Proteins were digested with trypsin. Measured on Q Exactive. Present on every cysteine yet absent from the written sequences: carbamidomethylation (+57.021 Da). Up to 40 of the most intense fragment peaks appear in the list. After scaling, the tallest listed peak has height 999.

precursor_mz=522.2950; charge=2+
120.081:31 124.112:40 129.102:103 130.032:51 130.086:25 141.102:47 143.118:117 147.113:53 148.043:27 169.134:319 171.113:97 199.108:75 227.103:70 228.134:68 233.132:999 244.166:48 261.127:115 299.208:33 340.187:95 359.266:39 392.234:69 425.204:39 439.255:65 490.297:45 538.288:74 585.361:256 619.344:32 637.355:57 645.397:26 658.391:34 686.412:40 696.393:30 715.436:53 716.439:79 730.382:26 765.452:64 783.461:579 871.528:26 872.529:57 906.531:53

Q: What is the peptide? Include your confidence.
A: M(ox)LPTPELVK
Estimated confidence: 0.99

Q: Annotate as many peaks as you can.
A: 129.102 [y1-H2O], 130.086 [y1-NH3], 147.113 [y1], 171.113 [int PT-CO], 199.108 [int PT], 227.103 [int PE], 233.132 [a2], 261.127 [b2], 340.187 [int PEL], 359.266 [y3], 392.234 [y7++], 425.204 [int PTPE], 439.255 [int PELV], 490.297 [precursor-CH4SO++], 538.288 [int PTPEL], 585.361 [y5], 637.355 [int PTPELV], 686.412 [y6], 765.452 [y7-H2O], 783.461 [y7]

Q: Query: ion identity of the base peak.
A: The peak at m/z 233.132 is a2: the first 2 residues (ML), charge 1+, minus CO.

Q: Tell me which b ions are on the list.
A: b2.

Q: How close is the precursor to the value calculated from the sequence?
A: Expected m/z 522.2939; deviation +2.1 ppm.

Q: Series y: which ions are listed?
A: y1, y3, y5, y6 and y7.